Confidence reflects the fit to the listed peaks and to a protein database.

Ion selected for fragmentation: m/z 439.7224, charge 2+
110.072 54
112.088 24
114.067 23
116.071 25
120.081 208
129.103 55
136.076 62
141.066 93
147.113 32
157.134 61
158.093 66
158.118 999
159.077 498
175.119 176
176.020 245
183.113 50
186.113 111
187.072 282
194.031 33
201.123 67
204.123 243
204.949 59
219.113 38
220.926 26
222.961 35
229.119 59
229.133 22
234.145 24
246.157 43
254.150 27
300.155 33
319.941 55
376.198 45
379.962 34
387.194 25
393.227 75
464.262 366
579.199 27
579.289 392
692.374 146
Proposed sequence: DALDAFAR, 0.99
Precursor mass error: +1.0 ppm | Cleavages seen: 6 of 7
Peak identities:
112.088: imm R-NH3
120.081: imm F
158.093: y1-NH3
159.077: a2
175.119: y1
187.072: b2
201.123: LD-CO internal
219.113: AF internal
229.119: LD internal
229.133: y2-NH3
246.157: y2
300.155: b3
376.198: y3-NH3
393.227: y3
464.262: y4
579.289: y5
692.374: y6

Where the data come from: The protease used was trypsin. Mass spectrometer Q Exactive HF, fragmentation HCD.